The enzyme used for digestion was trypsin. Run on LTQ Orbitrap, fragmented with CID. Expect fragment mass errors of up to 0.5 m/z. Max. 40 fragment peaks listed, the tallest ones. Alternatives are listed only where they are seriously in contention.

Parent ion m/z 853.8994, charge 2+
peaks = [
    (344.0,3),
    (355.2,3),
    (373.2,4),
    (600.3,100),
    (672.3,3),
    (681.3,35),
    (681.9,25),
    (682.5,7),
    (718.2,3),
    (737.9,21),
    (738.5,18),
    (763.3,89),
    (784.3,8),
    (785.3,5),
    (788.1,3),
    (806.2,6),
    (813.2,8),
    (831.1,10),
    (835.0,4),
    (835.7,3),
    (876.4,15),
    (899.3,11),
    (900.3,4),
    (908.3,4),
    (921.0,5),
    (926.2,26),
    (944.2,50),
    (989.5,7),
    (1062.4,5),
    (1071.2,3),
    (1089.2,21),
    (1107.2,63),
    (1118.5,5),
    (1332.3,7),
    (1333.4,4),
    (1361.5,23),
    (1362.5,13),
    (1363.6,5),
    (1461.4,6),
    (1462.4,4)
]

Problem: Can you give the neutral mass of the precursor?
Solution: The value is 1705.784 Da, the product of (m/z − 1.00728) and 2.

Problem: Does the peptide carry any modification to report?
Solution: Nope.

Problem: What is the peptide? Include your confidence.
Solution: EADGSEELLYPQEAR
Certainty: 99%

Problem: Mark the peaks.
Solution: 600.3 y5 | 763.3 y6 | 1107.2 b10 | 944.2 b9 | 926.2 b9-H2O | 1089.2 b10-H2O | 876.4 y7 | 831.1 b8 | 813.2 b8-H2O | 989.5 y8 | 1332.3 b12 | 1461.4 b13 | 1118.5 y9 | 1333.4 b12+i | 1462.4 b13+i | 373.2 b4 | 355.2 b4-H2O | 718.2 b7

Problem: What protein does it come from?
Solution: DNA-directed RNA polymerase subunit Rpo2N (rpo2N, P0CX04, Halobacterium salinarum), residues 74 to 88.

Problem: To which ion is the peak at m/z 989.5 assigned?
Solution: At m/z 989.5: y8, corresponding to the last 8 residues (LLYPQEAR), charge 1+.